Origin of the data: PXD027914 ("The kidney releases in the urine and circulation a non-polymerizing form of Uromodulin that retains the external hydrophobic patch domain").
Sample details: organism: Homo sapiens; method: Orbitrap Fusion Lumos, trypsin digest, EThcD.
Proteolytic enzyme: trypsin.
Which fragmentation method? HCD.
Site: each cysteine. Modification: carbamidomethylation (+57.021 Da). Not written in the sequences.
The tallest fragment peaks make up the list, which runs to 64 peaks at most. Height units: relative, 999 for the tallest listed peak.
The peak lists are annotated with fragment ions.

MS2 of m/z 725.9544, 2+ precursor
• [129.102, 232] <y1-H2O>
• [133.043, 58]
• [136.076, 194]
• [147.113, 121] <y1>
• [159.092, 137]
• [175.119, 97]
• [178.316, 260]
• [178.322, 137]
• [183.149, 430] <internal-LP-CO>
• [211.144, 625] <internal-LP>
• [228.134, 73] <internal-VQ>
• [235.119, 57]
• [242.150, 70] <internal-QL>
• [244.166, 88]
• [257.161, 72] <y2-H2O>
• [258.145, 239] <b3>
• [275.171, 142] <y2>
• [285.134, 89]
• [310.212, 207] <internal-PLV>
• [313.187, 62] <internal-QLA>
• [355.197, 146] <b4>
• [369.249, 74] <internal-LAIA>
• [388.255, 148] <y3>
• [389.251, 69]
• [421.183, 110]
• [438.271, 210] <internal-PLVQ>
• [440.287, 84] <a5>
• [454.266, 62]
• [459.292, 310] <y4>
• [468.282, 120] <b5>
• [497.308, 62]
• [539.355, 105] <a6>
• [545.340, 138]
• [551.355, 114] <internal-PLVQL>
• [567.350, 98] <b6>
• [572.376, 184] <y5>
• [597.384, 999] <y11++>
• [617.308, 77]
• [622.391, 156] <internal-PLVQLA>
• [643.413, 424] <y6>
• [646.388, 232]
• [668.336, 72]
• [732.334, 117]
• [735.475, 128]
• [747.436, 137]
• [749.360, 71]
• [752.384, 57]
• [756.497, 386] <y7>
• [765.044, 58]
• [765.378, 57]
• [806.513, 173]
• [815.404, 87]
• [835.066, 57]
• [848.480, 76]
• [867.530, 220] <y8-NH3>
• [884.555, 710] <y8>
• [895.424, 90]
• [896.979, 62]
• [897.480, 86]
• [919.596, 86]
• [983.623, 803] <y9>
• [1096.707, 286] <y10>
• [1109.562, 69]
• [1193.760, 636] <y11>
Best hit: SGLPLVQLAIALQK, confident
PTMs: none; Elemental formula: C67H119N17O18; Precursor error: +1.6 ppm; Matched intensity: 72%; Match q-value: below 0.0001; Stretches of unproven order: S1-L3